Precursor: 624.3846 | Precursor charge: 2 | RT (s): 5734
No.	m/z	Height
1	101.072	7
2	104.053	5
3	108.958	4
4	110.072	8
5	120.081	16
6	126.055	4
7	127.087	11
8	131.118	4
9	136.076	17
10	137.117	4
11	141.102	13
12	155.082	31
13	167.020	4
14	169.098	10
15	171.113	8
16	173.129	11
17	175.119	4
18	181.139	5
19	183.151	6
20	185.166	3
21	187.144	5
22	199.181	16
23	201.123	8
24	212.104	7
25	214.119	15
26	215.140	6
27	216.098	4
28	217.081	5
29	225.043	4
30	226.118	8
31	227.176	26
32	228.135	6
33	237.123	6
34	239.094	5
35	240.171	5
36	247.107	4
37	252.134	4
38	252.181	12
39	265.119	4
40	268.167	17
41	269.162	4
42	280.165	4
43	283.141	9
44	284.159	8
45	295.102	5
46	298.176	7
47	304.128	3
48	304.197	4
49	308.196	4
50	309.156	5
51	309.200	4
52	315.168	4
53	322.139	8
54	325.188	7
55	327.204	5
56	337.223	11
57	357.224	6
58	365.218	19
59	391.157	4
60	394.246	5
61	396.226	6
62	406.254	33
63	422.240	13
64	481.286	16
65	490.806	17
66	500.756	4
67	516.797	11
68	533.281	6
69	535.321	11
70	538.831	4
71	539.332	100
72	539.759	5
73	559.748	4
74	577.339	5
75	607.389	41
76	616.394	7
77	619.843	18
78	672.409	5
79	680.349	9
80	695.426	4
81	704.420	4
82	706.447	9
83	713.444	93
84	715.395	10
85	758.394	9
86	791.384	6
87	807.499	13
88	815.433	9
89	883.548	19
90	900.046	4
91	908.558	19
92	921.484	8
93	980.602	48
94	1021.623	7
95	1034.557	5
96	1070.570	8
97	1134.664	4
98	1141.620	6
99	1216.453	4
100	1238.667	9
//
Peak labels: 252.181 = y2; 309.200 = y3; 406.254 = y4; 616.394 = y6; 713.444 = y7; 357.224 = y7++; 883.548 = y9; 980.602 = y10; 490.806 = y10++; 539.332 = y11++; 1134.664 = y12; 171.113 = b2; 268.167 = b3; 365.218 = b4; 422.240 = b5; 535.321 = b6; 137.117 = y1-H2O; 240.171 = a3; 337.223 = a4; 394.246 = a5; 252.134 = internal-GPP; 308.196 = internal-LPP; 309.156 = internal-GPPG
Best match: LGPPGLPPLPGPK[Label:13C(6)15N(2)], 0.99
PTMs: a heavy SILAC label on K13 | Monoisotopic mass: 1246.7529 Da | Intensity explained: 42% | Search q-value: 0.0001 | Protein's organism: Homo sapiens

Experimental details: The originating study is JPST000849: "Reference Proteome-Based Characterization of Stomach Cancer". This sample is of Homo sapiens origin. Conditions of this sample: strain: MKN-45; material: cells; health: stomach cancer; fraction: fraction 7. Proteolysis was carried out with trypsin. Instrument: Q Exactive, HCD.